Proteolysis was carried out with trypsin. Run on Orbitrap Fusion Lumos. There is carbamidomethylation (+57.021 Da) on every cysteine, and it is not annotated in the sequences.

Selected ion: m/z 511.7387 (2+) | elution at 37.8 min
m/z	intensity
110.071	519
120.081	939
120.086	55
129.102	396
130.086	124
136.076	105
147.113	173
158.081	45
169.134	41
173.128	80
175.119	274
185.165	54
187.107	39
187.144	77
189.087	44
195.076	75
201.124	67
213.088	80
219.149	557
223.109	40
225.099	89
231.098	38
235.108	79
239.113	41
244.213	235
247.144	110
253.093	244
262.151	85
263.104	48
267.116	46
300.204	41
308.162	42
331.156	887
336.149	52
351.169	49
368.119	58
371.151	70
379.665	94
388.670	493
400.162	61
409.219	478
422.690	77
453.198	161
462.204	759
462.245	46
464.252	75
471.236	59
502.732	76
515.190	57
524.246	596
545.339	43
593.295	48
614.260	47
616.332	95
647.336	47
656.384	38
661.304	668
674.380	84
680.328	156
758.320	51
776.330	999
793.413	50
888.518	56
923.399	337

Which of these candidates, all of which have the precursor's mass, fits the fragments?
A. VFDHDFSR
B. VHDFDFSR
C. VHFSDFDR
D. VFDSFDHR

Selected: A, VFDHDFSR. b and y ion matches: 12 for A, 7 for B, 4 for C and 8 for D.

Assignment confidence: confident, 99%
Identified fragments: 110.071 (Imm-H); 120.081 (Imm-F); 175.119 (y1); 219.149 (a2); 225.099 (int DH-CO); 235.108 (int FS); 247.144 (b2); 253.093 (int DH); 262.151 (y2); 263.104 (int FD); 331.156 (y5^2+); 368.119 (int DHD); 379.665 (y6-H2O^2+); 388.670 (y6^2+); 400.162 (int FDH); 409.219 (y3); 453.198 (y7-H2O^2+); 462.204 (y7^2+); 502.732 (parent-H2O^2+); 515.190 (int FDHD); 524.246 (y4); 614.260 (b5); 661.304 (y5); 758.320 (y6-H2O); 776.330 (y6); 923.399 (y7)